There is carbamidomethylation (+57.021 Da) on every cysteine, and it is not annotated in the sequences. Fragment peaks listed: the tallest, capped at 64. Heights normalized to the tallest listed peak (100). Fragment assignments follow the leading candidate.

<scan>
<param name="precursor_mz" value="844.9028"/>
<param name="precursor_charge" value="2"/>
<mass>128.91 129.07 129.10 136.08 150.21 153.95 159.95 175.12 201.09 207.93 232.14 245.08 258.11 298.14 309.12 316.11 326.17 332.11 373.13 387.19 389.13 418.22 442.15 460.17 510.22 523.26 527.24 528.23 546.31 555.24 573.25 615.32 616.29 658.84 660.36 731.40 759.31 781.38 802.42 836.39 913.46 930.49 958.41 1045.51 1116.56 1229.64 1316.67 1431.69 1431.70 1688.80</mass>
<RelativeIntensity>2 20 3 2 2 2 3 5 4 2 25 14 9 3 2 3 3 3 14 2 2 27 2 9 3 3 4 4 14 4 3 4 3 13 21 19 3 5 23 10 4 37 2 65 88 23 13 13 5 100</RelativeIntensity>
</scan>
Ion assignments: 175.12: y1 | 232.14: y2 | 418.22: y3 | 546.31: y4 | 660.36: y5 | 731.40: y6 | 802.42: y7 | 930.49: y8 | 1045.51: y9 | 523.26: y9^2+ | 1116.56: y10 | 1229.64: y11 | 615.32: y11^2+ | 1316.67: y12 | 658.84: y12^2+ | 1431.70: y13 | 129.07: b2 | 258.11: b3 | 373.13: b4 | 460.17: b5 | 573.25: b6 | 759.31: b8 | 958.41: b10 | 913.46: y8-NH3 | 555.24: b6-H2O | 836.39: precursor-NH3^2+ | 1688.80: precursor | 201.09: int AE | 245.08: int ED | 316.11: int AED | 332.11: int EDS | 387.19: int DSLA
First choice: GAEDSLADQAANKWGR, probability 0.99
Precursor error: -0.2 ppm
Intensity explained: 91%
Backbone bonds with an ion: 14 of 15
Taxon: Homo sapiens
Residues whose order the peaks leave open: G1-A2

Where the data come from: The sample material stems from Homo sapiens. Conditions of this sample: material: cerebrospinal fluid. enzyme=trypsin. MS/MS acquired on Q Exactive. Note that fragments of known charge are reported as if singly charged.